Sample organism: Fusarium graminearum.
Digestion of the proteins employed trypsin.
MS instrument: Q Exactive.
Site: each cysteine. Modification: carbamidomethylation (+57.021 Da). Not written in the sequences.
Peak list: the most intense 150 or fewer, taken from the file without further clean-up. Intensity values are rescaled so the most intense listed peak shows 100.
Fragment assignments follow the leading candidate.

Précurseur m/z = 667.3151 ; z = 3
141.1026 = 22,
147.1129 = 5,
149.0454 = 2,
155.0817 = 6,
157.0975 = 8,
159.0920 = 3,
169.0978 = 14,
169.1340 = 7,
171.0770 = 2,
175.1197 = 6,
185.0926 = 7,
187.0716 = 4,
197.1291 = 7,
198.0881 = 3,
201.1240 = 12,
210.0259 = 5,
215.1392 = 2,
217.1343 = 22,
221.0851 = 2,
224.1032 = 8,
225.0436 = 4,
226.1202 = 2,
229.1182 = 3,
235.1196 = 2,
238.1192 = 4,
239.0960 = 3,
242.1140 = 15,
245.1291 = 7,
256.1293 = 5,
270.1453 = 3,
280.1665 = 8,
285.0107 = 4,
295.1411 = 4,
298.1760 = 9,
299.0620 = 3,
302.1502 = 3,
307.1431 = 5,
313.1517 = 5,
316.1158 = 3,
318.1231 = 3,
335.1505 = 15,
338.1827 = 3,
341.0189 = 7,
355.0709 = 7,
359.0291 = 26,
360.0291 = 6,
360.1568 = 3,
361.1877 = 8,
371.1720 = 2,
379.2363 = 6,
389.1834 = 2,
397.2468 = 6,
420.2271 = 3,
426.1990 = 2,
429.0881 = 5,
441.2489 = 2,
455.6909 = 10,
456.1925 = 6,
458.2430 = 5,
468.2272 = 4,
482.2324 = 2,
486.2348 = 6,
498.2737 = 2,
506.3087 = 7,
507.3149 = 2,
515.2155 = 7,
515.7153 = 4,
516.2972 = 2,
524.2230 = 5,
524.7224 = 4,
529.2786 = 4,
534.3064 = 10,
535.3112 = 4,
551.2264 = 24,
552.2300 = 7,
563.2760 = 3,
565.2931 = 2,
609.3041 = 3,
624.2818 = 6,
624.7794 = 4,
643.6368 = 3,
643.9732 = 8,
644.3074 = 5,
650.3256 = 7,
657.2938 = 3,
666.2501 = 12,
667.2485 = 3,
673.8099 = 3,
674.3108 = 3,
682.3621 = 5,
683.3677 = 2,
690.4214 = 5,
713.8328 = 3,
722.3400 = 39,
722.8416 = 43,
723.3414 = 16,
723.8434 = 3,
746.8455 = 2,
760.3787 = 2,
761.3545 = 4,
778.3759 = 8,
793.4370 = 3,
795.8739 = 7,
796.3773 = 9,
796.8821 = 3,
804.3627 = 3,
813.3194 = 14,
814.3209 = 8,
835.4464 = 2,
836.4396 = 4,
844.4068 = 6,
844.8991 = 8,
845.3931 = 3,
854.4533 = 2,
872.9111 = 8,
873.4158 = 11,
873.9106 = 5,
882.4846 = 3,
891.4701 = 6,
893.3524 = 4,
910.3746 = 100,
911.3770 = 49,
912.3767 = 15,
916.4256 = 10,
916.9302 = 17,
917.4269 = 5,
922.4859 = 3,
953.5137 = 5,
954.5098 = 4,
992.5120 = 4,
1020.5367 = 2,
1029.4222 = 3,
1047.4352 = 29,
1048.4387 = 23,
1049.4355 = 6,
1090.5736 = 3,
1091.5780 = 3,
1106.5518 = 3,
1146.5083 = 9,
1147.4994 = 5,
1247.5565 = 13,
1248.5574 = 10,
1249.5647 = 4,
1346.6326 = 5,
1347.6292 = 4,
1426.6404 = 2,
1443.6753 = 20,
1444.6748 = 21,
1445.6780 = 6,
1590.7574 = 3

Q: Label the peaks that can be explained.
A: 141.1026 a2, 155.0817 internal-GP, 157.0975 internal-PS-CO, 169.0978 b2, 169.1340 internal-PV-CO, 175.1197 y1, 185.0926 internal-PS, 197.1291 internal-PV, 201.1240 internal-VT, 217.1343 internal-PF-CO, 224.1032 internal-PSG-H2O, 235.1196 internal-HP, 238.1192 b3-H2O, 242.1140 internal-PSG, 245.1291 internal-PF, 256.1293 b3, 280.1665 internal-PVT-H2O, 295.1411 b4-H2O, 298.1760 internal-PVT, 302.1502 internal-GPF, 313.1517 b4, 318.1231 y2-NH3, 335.1505 y2, 338.1827 internal-TVH, 360.1568 internal-PFD, 389.1834 internal-SGPF, 397.2468 internal-PVTV, 441.2489 internal-PFPV, 455.6909 y7^2+, 456.1925 y7^2+ isotope, 486.2348 internal-PSGPF, 515.2155 y8-H2O^2+, 515.7153 y8-H2O^2+ isotope, 524.2230 y8^2+, 524.7224 y8^2+ isotope, 534.3064 internal-PVTVH, 535.3112 internal-PVTVH isotope, 551.2264 y4, 552.2300 y4 isotope, 624.2818 y10^2+, 624.7794 y10^2+ isotope, 643.6368 y17^3+, 673.8099 y11^2+, 674.3108 y11^2+ isotope, 713.8328 y12-NH3^2+, 722.3400 y12^2+, 722.8416 y12^2+ isotope, 723.3414 y12^2+ 2nd isotope, 723.8434 y12^2+ 3rd isotope, 795.8739 y13^2+, 796.3773 y13^2+ isotope, 796.8821 y13^2+ 2nd isotope, 813.3194 y6, 814.3209 y6 isotope, 836.4396 b9-H2O, 844.4068 y14^2+, 854.4533 b9, 872.9111 y15^2+, 873.4158 y15^2+ isotope, 873.9106 y15^2+ 2nd isotope, 893.3524 y7-NH3, 910.3746 y7, 911.3770 y7 isotope, 912.3767 y7 2nd isotope, 916.4256 y16^2+, 916.9302 y16^2+ isotope, 917.4269 y16^2+ 2nd isotope, 953.5137 b10, 954.5098 b10 isotope, 1029.4222 y8-H2O, 1047.4352 y8, 1048.4387 y8 isotope, 1049.4355 y8 2nd isotope, 1090.5736 b11, 1091.5780 b11 isotope, 1146.5083 y9, 1247.5565 y10, 1248.5574 y10 isotope, 1249.5647 y10 2nd isotope, 1346.6326 y11, 1347.6292 y11 isotope, 1426.6404 y12-NH3, 1443.6753 y12, 1444.6748 y12 isotope, 1445.6780 y12 2nd isotope, 1590.7574 y13

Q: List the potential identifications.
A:
  APSGPFPVTVHPFDSECR: 0.99